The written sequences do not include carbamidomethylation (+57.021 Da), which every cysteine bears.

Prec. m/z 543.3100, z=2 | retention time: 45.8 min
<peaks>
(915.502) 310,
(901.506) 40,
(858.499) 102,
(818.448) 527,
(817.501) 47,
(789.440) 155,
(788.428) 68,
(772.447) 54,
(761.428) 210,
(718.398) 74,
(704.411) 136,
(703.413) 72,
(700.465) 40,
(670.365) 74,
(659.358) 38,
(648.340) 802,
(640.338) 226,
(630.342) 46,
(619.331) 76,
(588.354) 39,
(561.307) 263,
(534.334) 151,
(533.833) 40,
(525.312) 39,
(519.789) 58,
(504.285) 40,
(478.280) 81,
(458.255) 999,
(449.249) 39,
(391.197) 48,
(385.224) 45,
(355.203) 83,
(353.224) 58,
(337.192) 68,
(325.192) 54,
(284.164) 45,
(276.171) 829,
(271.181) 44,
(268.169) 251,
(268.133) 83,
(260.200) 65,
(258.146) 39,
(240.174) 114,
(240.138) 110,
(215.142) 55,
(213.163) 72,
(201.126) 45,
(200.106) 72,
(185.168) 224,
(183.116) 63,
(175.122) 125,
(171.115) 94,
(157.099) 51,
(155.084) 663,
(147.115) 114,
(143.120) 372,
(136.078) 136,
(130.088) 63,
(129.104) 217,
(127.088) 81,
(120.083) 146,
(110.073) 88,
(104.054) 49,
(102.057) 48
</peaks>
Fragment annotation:
* 175.122 = y1
* 276.171 = y2
* 391.197 = y3
* 504.285 = y4
* 561.307 = y5
* 648.340 = y6
* 761.428 = y7
* 818.448 = y8
* 915.502 = y9
* 458.255 = y9++
* 171.115 = b2
* 268.169 = b3
* 325.192 = b4
* 525.312 = b6
* 449.249 = y9-H2O++
* 143.120 = a2
* 240.174 = a3
* 127.088 = internal PG-CO
* 155.084 = internal PG
* 183.116 = internal IS-H2O
* 201.126 = internal IS
* 355.203 = internal PGIS
Call: GIPGISGIDTR
Match probability: 99%
Close rivals: none found
Modifications: none
Chemical formula: C46H80N14O16
Calculated monoisotopic mass: 1084.5877 Da
Precursor error: +16.4 ppm
Intensity explained: 63%
Backbone bonds with an ion: 9 of 10
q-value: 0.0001
Source protein: Carbamoyl phosphate synthase small chain (pyrAA, A0A1D2JX70)
Location: 105-115
Protein's organism: Brochothrix thermosphacta
Neutral mass: 1084.605 Da
Order taken from the database: G1-I2
Looks chimeric with: AGAVAVMALER (2+, m/z 544.31): b3 200.106, y5 619.331, y6 718.398, y7 789.440

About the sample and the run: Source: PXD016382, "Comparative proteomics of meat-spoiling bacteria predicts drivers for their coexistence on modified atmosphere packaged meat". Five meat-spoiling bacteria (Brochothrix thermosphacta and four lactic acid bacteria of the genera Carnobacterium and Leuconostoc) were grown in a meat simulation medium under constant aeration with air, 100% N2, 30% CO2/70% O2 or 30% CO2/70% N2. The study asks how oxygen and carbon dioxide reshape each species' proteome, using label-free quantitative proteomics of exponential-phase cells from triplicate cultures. Recorded for this sample: material: bacterial cells; medium: meat simulation medium; time: exponential growth phase. The enzyme used for digestion was trypsin. Acquired on Q Exactive HF-X with HCD.